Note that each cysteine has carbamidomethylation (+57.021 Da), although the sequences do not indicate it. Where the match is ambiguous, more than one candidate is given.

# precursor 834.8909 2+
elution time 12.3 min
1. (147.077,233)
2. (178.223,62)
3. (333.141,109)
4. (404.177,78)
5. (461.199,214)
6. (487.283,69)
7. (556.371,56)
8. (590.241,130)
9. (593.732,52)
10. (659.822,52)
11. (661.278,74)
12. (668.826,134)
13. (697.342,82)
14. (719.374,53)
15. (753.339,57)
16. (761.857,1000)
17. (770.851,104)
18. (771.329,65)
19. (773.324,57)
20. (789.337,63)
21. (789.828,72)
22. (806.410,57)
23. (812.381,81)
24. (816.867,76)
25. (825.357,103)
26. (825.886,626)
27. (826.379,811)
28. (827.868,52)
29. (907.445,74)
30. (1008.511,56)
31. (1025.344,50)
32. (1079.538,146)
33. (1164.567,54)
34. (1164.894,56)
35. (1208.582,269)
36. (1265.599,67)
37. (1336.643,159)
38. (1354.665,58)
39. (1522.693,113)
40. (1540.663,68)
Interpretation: KTEKMTSTTAEGAGEQ
Reliability: firm, 99%
Modified residues: none; Calculated monoisotopic mass: 1667.7672 Da; Intensity explained: 83%; Bond coverage: 12 of 15; Order not fixed by the main ion series: T2-K4, M5-T6
Matched peaks: 761.857 is b15++; 826.379 is prec-NH3++; 825.886 is prec-H2O++; 1208.582 is b11; 147.077 is y1; 461.199 is y5; 1336.643 is b13; 1079.538 is b10; 668.826 is b13++; 590.241 is y6; 1522.693 is b15; 333.141 is y3; 770.851 is y15++; 697.342 is b14++; 404.177 is y4; 907.445 is b8; 661.278 is y7; 487.283 is b4; 1540.663 is y15; 1265.599 is b12; 806.410 is b7; 753.339 is b15-NH3++; 1008.511 is b9; 719.374 is b6; 659.822 is b13-H2O++

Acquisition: Ions fragmented via HCD. No biological sample was used; the peptides were synthesised.